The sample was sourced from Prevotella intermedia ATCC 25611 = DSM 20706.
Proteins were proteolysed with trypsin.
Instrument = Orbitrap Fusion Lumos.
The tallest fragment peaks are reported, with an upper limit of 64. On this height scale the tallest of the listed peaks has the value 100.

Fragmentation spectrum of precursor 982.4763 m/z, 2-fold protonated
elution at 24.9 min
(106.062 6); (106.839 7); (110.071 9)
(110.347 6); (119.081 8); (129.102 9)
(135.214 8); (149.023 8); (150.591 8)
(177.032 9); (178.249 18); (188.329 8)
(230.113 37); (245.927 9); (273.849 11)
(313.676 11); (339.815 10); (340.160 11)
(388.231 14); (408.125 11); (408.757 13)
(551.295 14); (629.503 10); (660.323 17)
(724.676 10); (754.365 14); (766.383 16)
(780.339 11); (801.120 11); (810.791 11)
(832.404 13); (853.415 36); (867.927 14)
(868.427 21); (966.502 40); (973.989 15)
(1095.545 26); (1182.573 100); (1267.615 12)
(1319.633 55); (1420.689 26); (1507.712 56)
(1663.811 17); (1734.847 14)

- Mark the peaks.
  388.231 is y3; 551.295 is y4; 766.383 is y6; 853.415 is y7; 966.502 is y8; 1095.545 is y9; 1182.573 is y10; 1319.633 is y11; 660.323 is y11^2; 1420.689 is y12; 1507.712 is y13; 754.365 is y13^2; 1663.811 is y15; 832.404 is y15^2; 1734.847 is y16; 867.927 is y16^2; 230.113 is b2; 340.160 is b4-H2O; 110.071 is immonium H; 868.427 is y16^2+i

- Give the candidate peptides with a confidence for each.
  TQAGVSTHSELSSQYNVR (prob. 0.99)

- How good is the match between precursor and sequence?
  A theoretical m/z of 982.4770 puts the error at -0.8 ppm.

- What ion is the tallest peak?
  The identity of the m/z 1182.573 peak is y10: the last 10 residues (SELSSQYNVR), charge 1+.

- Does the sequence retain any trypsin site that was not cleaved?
  Zero.